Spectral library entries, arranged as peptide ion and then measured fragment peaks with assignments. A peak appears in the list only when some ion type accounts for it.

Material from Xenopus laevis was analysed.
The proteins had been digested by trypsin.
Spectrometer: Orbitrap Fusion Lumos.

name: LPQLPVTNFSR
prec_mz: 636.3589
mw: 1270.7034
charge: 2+
mz: [101.071, 120.081, 169.133, 175.119, 183.148, 197.129, 198.123, 211.144, 214.155, 226.118, 242.151, 321.193, 339.203, 424.292, 452.288, 624.313, 820.430, 933.514, 1061.575]
abundance: [5479, 489, 539, 1390, 2930, 741, 1022, 2961, 1442, 10000, 684, 772, 8242, 1940, 1577, 726, 7676, 1499, 1221]
label: ["immonium Q", "immonium F", "internal PV-28", "y1", "a2", "internal PV", "internal PQ-28", "b2", "internal QL-28", "internal PQ", "internal QL", "b3-18", "b3", "a4", "b4", "y5", "y7", "y8", "y9"]
How sure: 99%

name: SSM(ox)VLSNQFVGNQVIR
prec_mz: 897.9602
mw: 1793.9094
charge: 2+
mz: [157.108, 175.119, 219.115, 235.076, 247.112, 288.203, 304.097, 322.107, 393.181, 421.177, 534.260, 686.395, 785.461, 932.540, 1060.590, 1174.625, 1261.661, 1374.735]
abundance: [948, 4202, 1804, 1102, 1565, 1609, 2612, 10000, 1616, 3977, 1970, 4824, 1394, 2335, 1357, 1902, 4373, 3096]
label: ["y1-18", "y1", "internal M(ox)V-28", "internal SM(ox)", "internal M(ox)V", "y2", "b3-18", "b3", "a4", "b4", "b5", "y6", "y7", "y8", "y9", "y10", "y11", "y12"]
How sure: 99%

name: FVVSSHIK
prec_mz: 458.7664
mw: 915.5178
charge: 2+
mz: [110.071, 120.081, 129.102, 130.086, 147.113, 171.149, 199.142, 219.149, 223.157, 225.098, 247.144, 251.150, 260.197, 312.131, 338.182, 397.255, 411.198, 425.214, 484.287, 571.318, 652.375, 670.387, 769.453]
abundance: [397, 9185, 381, 194, 472, 340, 115, 10000, 110, 176, 2690, 299, 268, 531, 177, 283, 909, 214, 230, 1041, 140, 2378, 258]
label: ["immonium H", "immonium F", "y1-18", "y1-17", "y1", "internal VV-28", "internal VV", "a2", "internal HI-28", "internal SH", "b2", "internal HI", "y2", "internal SSH", "internal SHI", "y3", "internal VSSH", "internal SSHI", "y4", "y5", "y6-18", "y6", "y7"]
How sure: 99%